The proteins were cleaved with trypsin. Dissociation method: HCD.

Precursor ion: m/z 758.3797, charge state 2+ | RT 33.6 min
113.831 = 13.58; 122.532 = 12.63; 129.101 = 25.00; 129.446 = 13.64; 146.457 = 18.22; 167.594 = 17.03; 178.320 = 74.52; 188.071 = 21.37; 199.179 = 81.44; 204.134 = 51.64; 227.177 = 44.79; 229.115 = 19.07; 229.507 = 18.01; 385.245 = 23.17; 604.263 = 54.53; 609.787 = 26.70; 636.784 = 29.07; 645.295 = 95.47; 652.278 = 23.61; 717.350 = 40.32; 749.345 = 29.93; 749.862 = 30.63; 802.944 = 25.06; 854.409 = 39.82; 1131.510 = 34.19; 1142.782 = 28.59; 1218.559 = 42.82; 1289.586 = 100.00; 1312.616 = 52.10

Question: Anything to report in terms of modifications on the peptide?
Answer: No modification to report.

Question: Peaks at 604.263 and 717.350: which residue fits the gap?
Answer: The gap equals 113.087 and corresponds to leucine or isoleucine (L/I), which has a residue mass of 113.084.

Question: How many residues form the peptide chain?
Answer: Length: 14 residues.

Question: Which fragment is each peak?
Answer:
204.134: y2 +GK
604.263: y6
717.350: y7 +L
854.409: y8 +H
1131.510: y10 +YN
1218.559: y11 +S
609.787: y11²⁺
1289.586: y12 +A
645.295: y12²⁺
227.177: b2 +LI
385.245: b4 +AS
1312.616: b12
129.101: y1-H2O
636.784: y12-NH3²⁺
199.179: a2
749.862: precursor-NH3²⁺

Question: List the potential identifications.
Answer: LIASYNHLGNNDGK
Confidence: secure, 99%

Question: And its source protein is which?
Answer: Inositol-3-phosphate synthase (RHTO0S_16e04588g, A0A061BME0, Rhodotorula toruloides), residues 388 to 401 (other genes whose proteins hold it: 2).

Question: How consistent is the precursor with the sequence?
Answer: Theoretical m/z = 758.3812, thus error = -1.9 ppm.

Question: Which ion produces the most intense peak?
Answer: m/z 1289.586 is y12: the last 12 residues (ASYNHLGNNDGK), charge 1+.

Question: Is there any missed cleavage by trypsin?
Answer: Zero.